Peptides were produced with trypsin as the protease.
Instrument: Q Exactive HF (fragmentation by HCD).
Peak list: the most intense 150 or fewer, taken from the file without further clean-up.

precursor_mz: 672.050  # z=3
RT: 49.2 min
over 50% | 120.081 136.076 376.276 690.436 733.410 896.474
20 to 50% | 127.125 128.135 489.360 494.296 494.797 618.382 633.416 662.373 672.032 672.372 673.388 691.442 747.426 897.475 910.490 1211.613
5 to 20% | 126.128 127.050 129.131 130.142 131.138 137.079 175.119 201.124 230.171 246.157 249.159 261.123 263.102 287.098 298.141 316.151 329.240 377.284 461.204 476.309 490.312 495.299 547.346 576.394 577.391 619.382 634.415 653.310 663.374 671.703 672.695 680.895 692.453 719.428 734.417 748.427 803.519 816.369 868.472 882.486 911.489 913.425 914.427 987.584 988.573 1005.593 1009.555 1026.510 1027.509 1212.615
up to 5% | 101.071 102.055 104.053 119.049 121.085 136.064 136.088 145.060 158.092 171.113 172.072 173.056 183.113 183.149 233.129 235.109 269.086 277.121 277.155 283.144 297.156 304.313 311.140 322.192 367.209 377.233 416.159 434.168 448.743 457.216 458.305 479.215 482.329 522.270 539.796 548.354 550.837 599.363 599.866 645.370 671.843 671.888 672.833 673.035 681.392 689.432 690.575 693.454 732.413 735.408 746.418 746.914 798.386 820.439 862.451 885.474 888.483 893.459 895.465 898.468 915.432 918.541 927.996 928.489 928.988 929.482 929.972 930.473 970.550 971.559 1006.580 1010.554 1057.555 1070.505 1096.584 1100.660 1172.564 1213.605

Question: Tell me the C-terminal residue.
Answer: K = lysine.

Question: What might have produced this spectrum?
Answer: (tmt)-VFAN(deam)AYLSDLGGSIK(tmt)
Confidence: 0.99

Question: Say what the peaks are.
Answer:
120.081,F immonium
121.085,F immonium isotope
126.128,tag reporter
127.050,int. GS-18
127.125,tag reporter
128.135,tag reporter
129.131,tag reporter
130.142,tag reporter
131.138,tag reporter
136.076,Y immonium
137.079,Y immonium isotope
145.060,int. GS
171.113,int. LG
183.113,int. LS-18
201.124,int. LS
230.171,tag ion
235.109,int. AY
249.159,int. YL-28
277.155,int. YL
298.141,int. LSD-18
316.151,int. LSD
329.240,b1
376.276,y1
476.309,b2
479.215,int. YLSD
489.360,y2
547.346,b3
548.354,b3 isotope
550.837,y9-18^2
576.394,y3
633.416,y4
634.415,y4 isotope
662.373,b4
663.374,b4 isotope
690.436,y5
691.442,y5 isotope
733.410,b5
734.417,b5 isotope
803.519,y6
896.474,b6
897.475,b6 isotope
918.541,y7
1005.593,y8
1009.555,b7
1010.554,b7 isotope
1096.584,b8
1100.660,y9-18
1211.613,b9
1212.615,b9 isotope

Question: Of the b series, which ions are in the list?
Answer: b1, b2, b3, b4, b5, b6, b7, b8 and b9.

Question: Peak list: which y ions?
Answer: y1, y2, y3, y4, y5, y6, y7 and y8.

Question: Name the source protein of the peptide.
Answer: Aldehyde dehydrogenase 1A1 (Aldh1a1, P51647), residues 114 to 128.